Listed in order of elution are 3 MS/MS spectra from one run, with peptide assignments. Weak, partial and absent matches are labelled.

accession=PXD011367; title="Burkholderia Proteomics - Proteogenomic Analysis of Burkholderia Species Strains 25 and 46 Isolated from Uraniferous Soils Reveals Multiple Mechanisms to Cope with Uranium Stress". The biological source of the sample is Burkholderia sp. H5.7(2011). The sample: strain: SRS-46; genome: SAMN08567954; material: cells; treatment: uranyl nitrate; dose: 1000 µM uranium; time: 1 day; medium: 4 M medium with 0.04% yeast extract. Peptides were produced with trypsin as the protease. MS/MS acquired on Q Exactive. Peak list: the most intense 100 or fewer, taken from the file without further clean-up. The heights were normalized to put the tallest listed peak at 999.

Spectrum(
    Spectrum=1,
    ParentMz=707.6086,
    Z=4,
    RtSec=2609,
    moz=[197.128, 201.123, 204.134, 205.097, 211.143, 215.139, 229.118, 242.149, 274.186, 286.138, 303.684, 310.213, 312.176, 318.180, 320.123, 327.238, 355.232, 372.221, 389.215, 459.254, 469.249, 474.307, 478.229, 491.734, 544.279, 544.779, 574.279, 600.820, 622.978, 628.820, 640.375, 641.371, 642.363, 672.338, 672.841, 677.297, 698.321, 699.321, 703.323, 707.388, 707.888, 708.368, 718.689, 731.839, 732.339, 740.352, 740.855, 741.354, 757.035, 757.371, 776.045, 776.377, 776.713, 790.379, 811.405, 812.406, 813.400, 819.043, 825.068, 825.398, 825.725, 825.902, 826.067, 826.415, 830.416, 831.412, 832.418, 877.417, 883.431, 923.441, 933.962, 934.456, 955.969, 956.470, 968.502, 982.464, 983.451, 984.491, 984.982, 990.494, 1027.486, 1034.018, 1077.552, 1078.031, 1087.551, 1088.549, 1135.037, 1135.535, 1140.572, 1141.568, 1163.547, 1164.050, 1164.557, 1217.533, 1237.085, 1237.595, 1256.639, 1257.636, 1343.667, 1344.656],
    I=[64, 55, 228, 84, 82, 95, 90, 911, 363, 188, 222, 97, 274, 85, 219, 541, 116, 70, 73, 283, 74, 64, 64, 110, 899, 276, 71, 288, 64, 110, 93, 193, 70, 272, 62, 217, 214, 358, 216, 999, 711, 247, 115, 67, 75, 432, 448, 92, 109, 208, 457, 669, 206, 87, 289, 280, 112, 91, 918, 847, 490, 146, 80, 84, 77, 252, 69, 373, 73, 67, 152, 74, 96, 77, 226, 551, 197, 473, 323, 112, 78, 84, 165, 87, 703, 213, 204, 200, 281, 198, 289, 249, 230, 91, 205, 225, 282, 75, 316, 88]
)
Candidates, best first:
  ALGIFGDSVTTDH(+57.02)ISPAGSIKEDSPAGK	uncertain
  ALGIFGDSVTTD(+57.02)HISPAGSIKEDSPAGK	outside chance
Too few site-determining ions to place the modification firmly.
Precursor neutral mass: 2826.405 Da
Fragment ions, assuming the first: 204.134 y2, 372.221 y4, 459.254 y5, 574.279 y6, 703.323 y7, 831.412 y8, 1256.639 y13, 628.820 y13++, 1343.667 y14, 672.338 y14++, 883.431 y17++, 933.962 y18++, 622.978 y18+++, 984.491 y19++, 1034.018 y20++, 1077.552 y21++, 718.689 y21+++, 1135.037 y22++, 757.035 y22+++, 1163.547 y23++, 776.045 y23+++, 1237.085 y24++, 825.068 y24+++, 242.149 b3, 355.232 b4, 790.379 b23+++, 327.238 a4, 318.180 internal-GIF, 320.123 internal-FGD, 672.841 y14++ iso1, 757.371 y22+++ iso1, 776.377 y23+++ iso1, 776.713 y23+++ iso2, 825.398 y24+++ iso1, 825.725 y24+++ iso2, 826.067 y24+++ iso3, 832.418 y8 iso1, 934.456 y18++ iso1, 1135.535 y22++ iso1, 1164.050 y23++ iso1, 1164.557 y23++ iso2, 1237.595 y24++ iso1, 1257.636 y13 iso1

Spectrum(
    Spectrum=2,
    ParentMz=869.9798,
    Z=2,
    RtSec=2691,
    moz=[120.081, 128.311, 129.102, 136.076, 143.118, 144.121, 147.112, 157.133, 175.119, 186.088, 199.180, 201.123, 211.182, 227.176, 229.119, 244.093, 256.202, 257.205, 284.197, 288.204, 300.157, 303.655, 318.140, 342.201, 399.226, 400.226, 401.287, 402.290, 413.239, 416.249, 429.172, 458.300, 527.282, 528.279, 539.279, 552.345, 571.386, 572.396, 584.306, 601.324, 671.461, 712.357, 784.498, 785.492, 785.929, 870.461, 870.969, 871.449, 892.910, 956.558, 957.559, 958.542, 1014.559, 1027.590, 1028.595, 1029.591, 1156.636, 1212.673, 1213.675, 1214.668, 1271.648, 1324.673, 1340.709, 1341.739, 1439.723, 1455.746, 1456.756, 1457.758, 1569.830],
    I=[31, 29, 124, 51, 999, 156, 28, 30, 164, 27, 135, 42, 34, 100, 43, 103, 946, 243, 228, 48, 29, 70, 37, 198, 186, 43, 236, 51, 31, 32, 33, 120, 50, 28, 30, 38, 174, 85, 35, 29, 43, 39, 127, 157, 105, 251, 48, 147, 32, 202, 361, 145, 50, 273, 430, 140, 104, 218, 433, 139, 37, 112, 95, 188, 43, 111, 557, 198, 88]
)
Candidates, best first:
  (+57.02)-LLDQGQAGDNVGILLR	favoured
Precursor neutral mass: 1737.945 Da
Fragment ions: 175.119 y1, 288.204 y2, 401.287 y3, 571.386 y5, 784.498 y7, 956.558 y9, 1027.590 y10, 1212.673 y12, 1340.709 y13, 1455.746 y14, 284.197 b2, 399.226 b3, 527.282 b4, 584.306 b5, 712.357 b6, 143.118 a1, 256.202 a2, 186.088 internal-QG, 199.180 internal-IL-CO, 201.123 internal-LD-CO, 227.176 internal-IL, 229.119 internal-LD, 244.093 internal-DQ, 429.172 internal-DQGQ, 144.121 a1 iso1, 257.205 a2 iso1, 400.226 b3 iso1, 402.290 y3 iso1

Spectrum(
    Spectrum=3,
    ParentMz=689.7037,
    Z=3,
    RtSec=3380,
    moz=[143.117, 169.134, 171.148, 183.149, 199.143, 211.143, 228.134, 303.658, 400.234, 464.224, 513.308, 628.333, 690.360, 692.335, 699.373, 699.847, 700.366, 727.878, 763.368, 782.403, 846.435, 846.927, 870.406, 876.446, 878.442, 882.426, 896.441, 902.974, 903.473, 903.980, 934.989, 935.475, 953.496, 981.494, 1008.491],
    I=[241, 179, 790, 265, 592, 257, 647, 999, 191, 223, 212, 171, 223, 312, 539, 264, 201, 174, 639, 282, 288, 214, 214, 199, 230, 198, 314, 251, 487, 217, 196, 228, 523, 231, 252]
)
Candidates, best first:
  VVLQDFTGVPLLADIAAM(+15.99)R, carrying a sodium ion in place of a proton (+21.982 Da) at an undetermined site	uncertain
Precursor neutral mass: 2066.089 Da
Fragment ions: 464.224 y4, 692.335 y6, 763.368 y7, 876.446 y8, 878.442 y16++, 199.143 b2, 882.426 b8, 981.494 b9, 513.308 y5-CH4SO, 628.333 y6-CH4SO, 699.373 y7-CH4SO, 846.435 y16-CH4SO++, 171.148 a2, 953.496 a9